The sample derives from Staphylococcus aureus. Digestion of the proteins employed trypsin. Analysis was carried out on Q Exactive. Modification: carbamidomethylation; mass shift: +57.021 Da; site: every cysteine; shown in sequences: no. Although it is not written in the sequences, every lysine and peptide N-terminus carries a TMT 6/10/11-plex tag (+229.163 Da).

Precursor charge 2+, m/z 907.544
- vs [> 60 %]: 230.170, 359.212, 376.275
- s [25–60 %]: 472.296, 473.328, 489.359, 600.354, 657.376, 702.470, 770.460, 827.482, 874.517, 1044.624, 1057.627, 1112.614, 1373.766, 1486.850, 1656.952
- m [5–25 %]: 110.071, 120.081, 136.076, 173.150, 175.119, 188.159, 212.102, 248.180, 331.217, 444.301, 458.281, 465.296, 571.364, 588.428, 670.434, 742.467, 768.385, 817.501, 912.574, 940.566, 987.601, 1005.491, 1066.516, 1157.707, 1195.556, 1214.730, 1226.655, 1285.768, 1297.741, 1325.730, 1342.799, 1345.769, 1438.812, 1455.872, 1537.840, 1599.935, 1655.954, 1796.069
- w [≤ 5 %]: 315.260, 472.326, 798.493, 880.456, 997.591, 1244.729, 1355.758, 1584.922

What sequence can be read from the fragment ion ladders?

The precursor sits at m/z 907.544 with charge 2+, so the neutral mass is 1813.073 Da.

We read the y series from the C-terminus, starting from water plus a proton (19.018):
y1 376.275: +357.257 = K(+229.16)
y2 489.359: +113.084 = L/I
y3 588.428: +99.069 = V
y4 702.470: +114.042 = N
y5 817.501: +115.031 = D
y6 874.517: +57.016 = G
y7 987.601: +113.084 = L/I
y8 1044.624: +57.023 = G
y9 1157.707: +113.083 = L/I
y10 1214.730: +57.023 = G
y11 1285.768: +71.038 = A
y12 1342.799: +57.031 = G
y13 1455.872: +113.073 = L/I
Difference between MH+ and the last y ion: 358.21 = E with the terminal +229.16

b series read N-terminus first; origin at a proton (1.007):
b1 359.212: +358.205 = E with the terminal +229.16
b2 472.296: +113.084 = L/I
b? 600.354: +128.058 = a gap (could be Q, or A + G, in either order)
b? 657.376: +57.022 = G
b? 770.460: +113.084 = L/I
b? 827.482: +57.022 = G
b? 940.566: +113.084 = L/I
b? 997.591: +57.025 = G
b? 1112.614: +115.023 = D
b? 1226.655: +114.041 = N
b? 1325.730: +99.075 = V
b? 1438.812: +113.082 = L/I
What is left from the last b ion to MH+ less water: 357.26 = K(+229.16)

It matches EIGAGIGIGDNVLK, which is 1813.071 Da by calculation. The mass differences alone cannot distinguish L from I.

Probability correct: 0.99
Fragment matches: 376.275 is y1, 489.359 is y2, 588.428 is y3, 702.470 is y4, 817.501 is y5, 874.517 is y6, 987.601 is y7, 1044.624 is y8, 1157.707 is y9, 1214.730 is y10, 1285.768 is y11, 1342.799 is y12, 1455.872 is y13, 359.212 is b1, 472.296 is b2, 600.354 is b4, 657.376 is b5, 770.460 is b6, 827.482 is b7, 940.566 is b8, 997.591 is b9, 1112.614 is b10, 1226.655 is b11, 1325.730 is b12, 1438.812 is b13, 331.217 is a1, 444.301 is a2, 742.467 is a6, 912.574 is a8, 230.170 is intact tag